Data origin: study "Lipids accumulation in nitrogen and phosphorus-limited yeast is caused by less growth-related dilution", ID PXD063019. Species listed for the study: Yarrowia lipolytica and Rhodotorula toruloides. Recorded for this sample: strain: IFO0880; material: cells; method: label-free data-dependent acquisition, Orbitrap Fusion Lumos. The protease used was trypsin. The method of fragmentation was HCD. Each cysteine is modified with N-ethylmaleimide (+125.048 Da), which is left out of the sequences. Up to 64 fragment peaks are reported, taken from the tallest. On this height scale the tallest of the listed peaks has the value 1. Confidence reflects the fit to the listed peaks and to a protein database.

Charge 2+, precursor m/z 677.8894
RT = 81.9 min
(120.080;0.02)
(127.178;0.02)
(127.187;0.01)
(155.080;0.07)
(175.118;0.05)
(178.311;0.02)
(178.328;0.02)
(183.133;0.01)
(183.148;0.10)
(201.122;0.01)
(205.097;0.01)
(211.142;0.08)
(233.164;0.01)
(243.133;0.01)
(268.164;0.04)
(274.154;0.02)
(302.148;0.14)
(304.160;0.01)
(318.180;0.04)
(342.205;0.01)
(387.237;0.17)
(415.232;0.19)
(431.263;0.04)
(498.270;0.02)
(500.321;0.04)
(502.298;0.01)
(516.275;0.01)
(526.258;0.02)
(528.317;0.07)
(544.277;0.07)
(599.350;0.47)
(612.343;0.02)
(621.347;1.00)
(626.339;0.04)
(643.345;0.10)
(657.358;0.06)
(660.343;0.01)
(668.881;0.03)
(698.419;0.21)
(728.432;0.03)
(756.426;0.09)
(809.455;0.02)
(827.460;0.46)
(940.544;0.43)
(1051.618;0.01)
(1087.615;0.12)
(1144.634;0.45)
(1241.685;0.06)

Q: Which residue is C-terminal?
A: R = arginine.

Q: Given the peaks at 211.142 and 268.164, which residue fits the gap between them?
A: They sit 57.022 apart, and that matches glycine (G) (residue mass 57.021).

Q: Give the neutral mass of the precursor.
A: 1353.764 Da, from (m/z − 1.00728) × 2.

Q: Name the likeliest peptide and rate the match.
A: {"LPGFLEVPVVER": "99%"}

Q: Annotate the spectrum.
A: 621.347: y11++; 599.350: y5; 827.460: y7; 1144.634: y10; 940.544: y8; 698.419: y6; 415.232: b4; 387.237: a4; 302.148: internal PGF; 1087.615: y9; 183.148: a2; 643.345: internal PGFLEV; 756.426: b7; 211.142: b2; 544.277: internal PGFLE; 528.317: b5; 155.080: internal PG; 1241.685: y11; 657.358: b6; 175.118: y1; 500.321: a5; 318.180: internal GFL; 268.164: b3; 668.881: prec-H2O++; 728.432: a7; 612.343: y11-H2O++; 120.080: immonium F; 809.455: y7-H2O; 304.160: y2; 1051.618: b10; 502.298: y4; 243.133: internal LE; 205.097: internal GF

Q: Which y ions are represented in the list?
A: y1, y2, y4, y5, y6, y7, y8, y9, y10 and y11.

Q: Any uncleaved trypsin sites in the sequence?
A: Missed cleavages: none.

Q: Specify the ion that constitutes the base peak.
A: The peak at m/z 621.347 is the ion y11++, which here means the last 11 residues (PGFLEVPVVER), charge 2+.